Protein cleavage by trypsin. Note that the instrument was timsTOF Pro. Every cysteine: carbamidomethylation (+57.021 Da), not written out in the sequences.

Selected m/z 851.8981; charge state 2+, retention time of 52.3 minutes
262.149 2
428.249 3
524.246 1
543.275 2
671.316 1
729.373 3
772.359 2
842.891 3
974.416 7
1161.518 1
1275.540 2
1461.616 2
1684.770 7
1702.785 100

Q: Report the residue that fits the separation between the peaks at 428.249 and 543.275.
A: The spacing comes out at 115.026. That corresponds to aspartate (D), residue mass 115.027.

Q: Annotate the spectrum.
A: 1702.785 = precursor; 974.416 = y8; 842.891 = precursor-H2O^2+; 729.373 = b7; 428.249 = b4; 262.149 = y2; 1461.616 = y13; 772.359 = y6; 543.275 = b5; 1275.540 = y11; 524.246 = y4; 671.316 = y5

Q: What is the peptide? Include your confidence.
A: KLADDSVSDTFFDSR [high, 99%]

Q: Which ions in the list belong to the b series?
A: b4, b5 and b7.

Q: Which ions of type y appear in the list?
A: y2, y4, y5, y6, y8, y11 and y13.